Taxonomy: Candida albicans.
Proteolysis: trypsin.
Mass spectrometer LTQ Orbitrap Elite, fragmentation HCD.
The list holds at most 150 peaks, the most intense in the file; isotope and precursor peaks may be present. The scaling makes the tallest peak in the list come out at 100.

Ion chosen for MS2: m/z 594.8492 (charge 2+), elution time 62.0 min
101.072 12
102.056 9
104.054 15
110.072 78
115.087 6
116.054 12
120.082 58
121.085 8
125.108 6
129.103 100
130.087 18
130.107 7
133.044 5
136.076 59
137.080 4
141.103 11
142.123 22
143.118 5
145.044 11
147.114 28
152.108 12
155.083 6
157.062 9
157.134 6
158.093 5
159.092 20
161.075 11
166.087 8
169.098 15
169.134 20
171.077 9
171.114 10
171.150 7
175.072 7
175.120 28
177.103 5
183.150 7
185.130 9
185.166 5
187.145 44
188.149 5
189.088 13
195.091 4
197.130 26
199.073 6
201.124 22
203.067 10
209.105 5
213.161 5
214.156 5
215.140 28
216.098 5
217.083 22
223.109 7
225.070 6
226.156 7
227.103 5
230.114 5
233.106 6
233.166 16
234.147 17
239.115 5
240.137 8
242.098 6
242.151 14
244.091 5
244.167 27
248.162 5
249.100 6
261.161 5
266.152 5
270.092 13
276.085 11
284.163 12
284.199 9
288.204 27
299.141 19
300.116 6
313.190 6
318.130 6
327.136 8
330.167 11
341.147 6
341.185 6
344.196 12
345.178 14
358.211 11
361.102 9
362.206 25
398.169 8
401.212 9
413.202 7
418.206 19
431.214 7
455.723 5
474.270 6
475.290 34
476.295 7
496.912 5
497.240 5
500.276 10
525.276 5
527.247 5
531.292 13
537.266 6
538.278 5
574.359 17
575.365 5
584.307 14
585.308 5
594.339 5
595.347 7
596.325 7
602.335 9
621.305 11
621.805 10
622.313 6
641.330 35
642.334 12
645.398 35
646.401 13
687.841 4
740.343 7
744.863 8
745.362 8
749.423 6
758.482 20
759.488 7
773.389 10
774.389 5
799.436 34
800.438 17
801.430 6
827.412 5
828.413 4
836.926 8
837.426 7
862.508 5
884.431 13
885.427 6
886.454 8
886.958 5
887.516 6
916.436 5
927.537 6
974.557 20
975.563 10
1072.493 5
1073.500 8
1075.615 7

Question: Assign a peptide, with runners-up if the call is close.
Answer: LTSEIAVIQSK, 99%

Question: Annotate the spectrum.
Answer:
  129.103 y1-H2O
  187.145 a2
  645.398 y6
  475.290 y4
  215.140 b2
  147.114 y1
  197.130 b2-H2O
  362.206 y3
  974.557 y9
  758.482 y7
  130.087 y1-NH3
  574.359 y5
  234.147 y2
  345.178 y3-NH3
  646.401 y6 13C
  101.072 immonium Q
  344.196 y3-H2O
  284.163 b3-H2O
  330.167 SEI internal
  975.563 y9 13C
  102.056 immonium E
  284.199 IAV internal
  759.488 y7 13C
  413.202 b4-H2O
  130.107 y1-H2O 13C
  476.295 y4 13C
  1075.615 y10
  431.214 b4
  318.130 TSE internal
  575.365 y5 13C
  188.149 a2 13C